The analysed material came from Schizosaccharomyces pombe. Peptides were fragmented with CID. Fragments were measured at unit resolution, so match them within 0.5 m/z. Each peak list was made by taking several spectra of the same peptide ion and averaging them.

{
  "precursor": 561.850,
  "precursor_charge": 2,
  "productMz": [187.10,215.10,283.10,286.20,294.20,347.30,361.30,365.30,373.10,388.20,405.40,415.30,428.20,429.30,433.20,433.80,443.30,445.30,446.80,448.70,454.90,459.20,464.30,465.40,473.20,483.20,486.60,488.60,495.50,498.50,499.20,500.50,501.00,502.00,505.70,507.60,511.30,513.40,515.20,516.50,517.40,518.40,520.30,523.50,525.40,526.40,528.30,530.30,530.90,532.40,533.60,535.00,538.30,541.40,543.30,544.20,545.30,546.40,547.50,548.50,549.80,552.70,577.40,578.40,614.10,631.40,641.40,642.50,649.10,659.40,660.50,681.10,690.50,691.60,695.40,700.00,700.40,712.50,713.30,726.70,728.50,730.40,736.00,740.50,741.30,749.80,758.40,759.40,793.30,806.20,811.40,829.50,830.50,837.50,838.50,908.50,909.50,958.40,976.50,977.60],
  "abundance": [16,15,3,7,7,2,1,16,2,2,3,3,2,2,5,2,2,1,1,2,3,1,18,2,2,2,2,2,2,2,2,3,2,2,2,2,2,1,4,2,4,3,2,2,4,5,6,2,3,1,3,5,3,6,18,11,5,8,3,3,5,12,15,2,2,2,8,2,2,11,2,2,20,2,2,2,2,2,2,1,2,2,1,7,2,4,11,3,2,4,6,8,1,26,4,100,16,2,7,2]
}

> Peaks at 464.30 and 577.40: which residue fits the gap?
The gap comes to 113.10. The residue that fits is leucine or isoleucine (L/I), residue mass 113.08.

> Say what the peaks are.
y2 = 294.20, y3 = 365.30, y4 = 464.30, y5 = 577.40, y6 = 690.50, y7 = 837.50, y8 = 908.50, b2 = 215.10, b3 = 286.20, b4 = 433.20, b5 = 546.40, b6 = 659.40, b7 = 758.40, b8 = 829.50, b9 = 976.50, b4-H2O = 415.30, b5-H2O = 528.30, b6-H2O = 641.40, b7-H2O = 740.50, b8-H2O = 811.40, a2 = 187.10, a6 = 631.40, precursor-H2O++ = 552.70, y4 iso1 = 465.40, b5 iso1 = 547.50, y5 iso1 = 578.40, b6-H2O iso1 = 642.50, b6 iso1 = 660.50, y6 iso1 = 691.60, b7 iso1 = 759.40, b8 iso1 = 830.50, y7 iso1 = 838.50, y8 iso1 = 909.50, b9 iso1 = 977.60

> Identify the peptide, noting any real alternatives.
TLAFLLVAFK
Confidence in the match: 99%

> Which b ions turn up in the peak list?
b2, b3, b4, b5, b6, b7, b8 and b9.